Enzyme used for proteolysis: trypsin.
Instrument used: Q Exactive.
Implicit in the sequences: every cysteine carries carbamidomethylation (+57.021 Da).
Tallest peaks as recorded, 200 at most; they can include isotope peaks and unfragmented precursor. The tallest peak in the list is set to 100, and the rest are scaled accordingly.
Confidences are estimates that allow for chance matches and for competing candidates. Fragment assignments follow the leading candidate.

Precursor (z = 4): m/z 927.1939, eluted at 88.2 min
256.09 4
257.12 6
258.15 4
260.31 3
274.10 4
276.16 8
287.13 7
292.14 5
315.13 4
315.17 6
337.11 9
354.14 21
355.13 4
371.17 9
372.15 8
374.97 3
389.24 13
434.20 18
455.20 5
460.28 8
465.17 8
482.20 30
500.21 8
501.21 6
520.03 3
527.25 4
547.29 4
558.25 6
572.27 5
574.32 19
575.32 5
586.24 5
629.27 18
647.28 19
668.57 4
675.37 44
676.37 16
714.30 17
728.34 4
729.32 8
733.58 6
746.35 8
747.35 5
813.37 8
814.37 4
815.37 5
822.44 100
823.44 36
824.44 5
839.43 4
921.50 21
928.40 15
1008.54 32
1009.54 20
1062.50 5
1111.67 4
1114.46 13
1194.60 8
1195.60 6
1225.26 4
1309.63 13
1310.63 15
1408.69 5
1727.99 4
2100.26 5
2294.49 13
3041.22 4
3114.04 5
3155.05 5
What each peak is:
m/z 822.44: y7
m/z 675.37: y6
m/z 823.44: y7 isotope
m/z 1008.54: y9
m/z 482.20: b4-H2O
m/z 921.50: y8
m/z 354.14: b3-H2O
m/z 1009.54: y9 isotope
m/z 647.28: b5
m/z 574.32: y5
m/z 629.27: b5-H2O
m/z 434.20: int FTNA
m/z 714.30: int PGHYMQ
m/z 676.37: y6 isotope
m/z 1310.63: y12 isotope
m/z 389.24: y3
m/z 1309.63: y12
m/z 371.17: int NQQ
m/z 746.35: b6
m/z 1194.60: y11
m/z 460.28: y4
m/z 500.21: b4
m/z 372.15: b3
m/z 729.32: b6-NH3
m/z 276.16: y2
m/z 287.13: int TNA
m/z 257.12: int QQ
m/z 1195.60: y11 isotope
m/z 315.17: int SLN
m/z 747.35: b6 isotope
m/z 575.32: y5 isotope
m/z 815.37: b7-H2O
m/z 586.24: int PGHYM
m/z 292.14: int PGH
m/z 455.20: int PGHY
m/z 1408.69: y13
m/z 824.44: y7 2nd isotope
m/z 728.34: b6-H2O
m/z 355.13: b3-NH3
m/z 256.09: int GES-H2O
m/z 258.15: y2-H2O
m/z 274.10: int GES
m/z 315.13: int QEG
Likeliest peptide: ENQQFVSLNQEGPIPGHYMQVDGESVFTNALEK
ID confidence: 90%
Theoretical neutral mass: 3704.7417 Da
Precursor error: +1.3 ppm
Share of listed intensity explained: 80%
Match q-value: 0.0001